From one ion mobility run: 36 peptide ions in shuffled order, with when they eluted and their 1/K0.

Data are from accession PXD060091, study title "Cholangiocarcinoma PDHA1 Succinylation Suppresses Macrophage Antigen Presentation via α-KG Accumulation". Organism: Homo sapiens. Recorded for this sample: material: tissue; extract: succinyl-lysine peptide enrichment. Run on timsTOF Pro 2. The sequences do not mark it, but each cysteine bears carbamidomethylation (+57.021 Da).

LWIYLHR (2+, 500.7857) RT 32.7 min; 1/K0 = 0.848
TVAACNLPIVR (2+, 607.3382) RT 28.8 min; 1/K0 = 0.893
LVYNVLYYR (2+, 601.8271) RT 38.2 min; 1/K0 = 0.932
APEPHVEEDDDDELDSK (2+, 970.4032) RT 13.3 min; 1/K0 = 1.134
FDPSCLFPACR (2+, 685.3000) RT 43.5 min; 1/K0 = 0.938
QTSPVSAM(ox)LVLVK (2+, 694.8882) RT 35.4 min; 1/K0 = 0.974
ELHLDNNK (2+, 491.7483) RT 7.0 min; 1/K0 = 0.831
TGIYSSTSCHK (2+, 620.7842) RT 6.0 min; 1/K0 = 0.933
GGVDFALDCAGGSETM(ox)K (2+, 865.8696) RT 28.4 min; 1/K0 = 1.045
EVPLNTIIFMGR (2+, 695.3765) RT 51.8 min; 1/K0 = 0.981
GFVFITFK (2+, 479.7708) RT 49.1 min; 1/K0 = 0.818
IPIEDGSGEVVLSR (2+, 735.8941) RT 30.4 min; 1/K0 = 0.992
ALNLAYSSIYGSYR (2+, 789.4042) RT 39.4 min; 1/K0 = 1.053
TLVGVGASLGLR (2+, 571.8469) RT 38.1 min; 1/K0 = 0.896
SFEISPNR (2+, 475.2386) RT 17.8 min; 1/K0 = 0.805
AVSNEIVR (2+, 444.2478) RT 10.8 min; 1/K0 = 0.790
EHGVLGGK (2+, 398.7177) RT 5.7 min; 1/K0 = 0.767
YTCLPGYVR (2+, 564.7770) RT 23.4 min; 1/K0 = 0.872
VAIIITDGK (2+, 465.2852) RT 24.9 min; 1/K0 = 0.795
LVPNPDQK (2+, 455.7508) RT 9.0 min; 1/K0 = 0.790
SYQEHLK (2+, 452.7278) RT 5.8 min; 1/K0 = 0.802
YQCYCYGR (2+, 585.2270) RT 10.8 min; 1/K0 = 0.886
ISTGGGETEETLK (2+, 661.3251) RT 11.3 min; 1/K0 = 0.934
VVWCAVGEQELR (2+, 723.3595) RT 33.2 min; 1/K0 = 1.008
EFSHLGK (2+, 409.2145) RT 7.4 min; 1/K0 = 0.763
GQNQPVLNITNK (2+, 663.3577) RT 20.3 min; 1/K0 = 0.932
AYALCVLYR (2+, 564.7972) RT 36.4 min; 1/K0 = 0.892
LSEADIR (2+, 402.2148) RT 11.5 min; 1/K0 = 0.784
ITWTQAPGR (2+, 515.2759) RT 19.1 min; 1/K0 = 0.819
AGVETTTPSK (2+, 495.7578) RT 6.0 min; 1/K0 = 0.798
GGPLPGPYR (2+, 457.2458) RT 18.2 min; 1/K0 = 0.789
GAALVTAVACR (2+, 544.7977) RT 22.1 min; 1/K0 = 0.864
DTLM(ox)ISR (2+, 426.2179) RT 14.1 min; 1/K0 = 0.779
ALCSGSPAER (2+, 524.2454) RT 6.7 min; 1/K0 = 0.841
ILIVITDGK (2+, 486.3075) RT 33.7 min; 1/K0 = 0.829
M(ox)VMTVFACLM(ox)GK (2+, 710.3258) RT 41.8 min; 1/K0 = 0.985